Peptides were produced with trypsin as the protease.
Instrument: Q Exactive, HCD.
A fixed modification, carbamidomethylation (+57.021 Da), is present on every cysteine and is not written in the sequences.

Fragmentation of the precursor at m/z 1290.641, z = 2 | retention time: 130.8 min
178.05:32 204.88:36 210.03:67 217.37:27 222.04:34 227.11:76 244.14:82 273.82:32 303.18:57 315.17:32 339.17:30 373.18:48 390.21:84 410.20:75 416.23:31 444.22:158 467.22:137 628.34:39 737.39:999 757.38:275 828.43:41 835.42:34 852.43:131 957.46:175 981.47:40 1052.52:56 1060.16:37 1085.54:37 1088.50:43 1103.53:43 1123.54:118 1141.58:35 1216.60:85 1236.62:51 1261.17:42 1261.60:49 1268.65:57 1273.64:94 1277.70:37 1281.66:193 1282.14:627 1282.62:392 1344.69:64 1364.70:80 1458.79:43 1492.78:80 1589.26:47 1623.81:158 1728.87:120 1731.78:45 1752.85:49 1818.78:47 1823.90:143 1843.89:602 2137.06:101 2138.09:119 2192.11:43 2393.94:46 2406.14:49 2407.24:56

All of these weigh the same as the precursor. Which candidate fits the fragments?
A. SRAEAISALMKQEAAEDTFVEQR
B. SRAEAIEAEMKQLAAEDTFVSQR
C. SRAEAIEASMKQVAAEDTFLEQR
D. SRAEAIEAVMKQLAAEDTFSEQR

B.

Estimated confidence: high
Peak assignments: y2 at 303.18, y3 at 390.21, y6 at 737.39, y7 at 852.43, y8 at 981.47, y9 at 1052.52, y10 at 1123.54, y11 at 1236.62, y12 at 1364.70, y13 at 1492.78, y14 at 1623.81, y15 at 1752.85, y16 at 1823.90, y19 at 2137.06, b2 at 244.14, b3 at 315.17, b4 at 444.22, b6 at 628.34, b7 at 757.38, b8 at 828.43, b9 at 957.46, b10 at 1088.50, b11 at 1216.60, b16 at 1728.87, b17 at 1843.89, b22 at 2406.14, y3-NH3 at 373.18, b2-NH3 at 227.11, a4 at 416.23, p-NH3(2+) at 1282.14